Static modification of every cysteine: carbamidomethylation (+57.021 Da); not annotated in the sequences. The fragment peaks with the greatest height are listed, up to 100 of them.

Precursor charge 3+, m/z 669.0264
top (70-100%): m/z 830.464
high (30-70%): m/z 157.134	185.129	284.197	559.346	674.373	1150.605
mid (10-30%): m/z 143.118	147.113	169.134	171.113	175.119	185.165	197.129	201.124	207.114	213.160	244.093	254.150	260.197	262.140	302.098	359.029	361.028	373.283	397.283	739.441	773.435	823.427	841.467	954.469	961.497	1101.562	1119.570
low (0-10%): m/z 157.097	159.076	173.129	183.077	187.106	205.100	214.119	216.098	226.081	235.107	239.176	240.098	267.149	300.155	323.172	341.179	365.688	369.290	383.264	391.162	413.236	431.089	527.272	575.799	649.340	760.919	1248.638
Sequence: LAVLVNEFGTMGVDGEILK
Confidence in the match: 99%
Close rivals: none found
Theoretical neutral mass: 2004.0602 Da | Precursor error: -1.4 ppm | Explained intensity: 66% | Source protein: Cobalamin biosynthesis protein CobW (Pden_2531, A1B524) | Location: 36-54
Interpreted peaks: int(AV-CO) = 143.118 | y1 = 147.113 | int(GV) = 157.097 | a2 = 157.134 | int(GT) = 159.076 | int(AV) = 171.113 | b2 = 185.129 | int(VL-CO) = 185.165 | int(FG) = 205.100 | int(VL) = 213.160 | int(VN) = 214.119 | int(NE-CO) = 216.098 | int(NE-H2O) = 226.081 | int(NE) = 244.093 | y2 = 260.197 | b3 = 284.197 | int(GEI) = 300.155 | int(DGE) = 302.098 | a4 = 369.290 | y3 = 373.283 | int(AVLV) = 383.264 | int(NEF) = 391.162 | b4 = 397.283 | y5 = 559.346 | y6 = 674.373 | b7 = 739.441 | y7 = 773.435 | y8 = 830.464 | y9 = 961.497 | y11-H2O = 1101.562 | y11 = 1119.570 | y12-H2O = 1248.638

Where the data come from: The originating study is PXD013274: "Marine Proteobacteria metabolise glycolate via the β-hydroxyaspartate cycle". The sample material stems from Paracoccus denitrificans PD1222. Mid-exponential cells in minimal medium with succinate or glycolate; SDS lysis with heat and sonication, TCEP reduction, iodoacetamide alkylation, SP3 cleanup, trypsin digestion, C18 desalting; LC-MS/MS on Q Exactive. The sample: strain: PD1222; material: cells; time: mid-exponential phase; extract: SDS lysate, tryptic peptides (SP3). The sample was digested using trypsin. The peptides were measured on Q Exactive.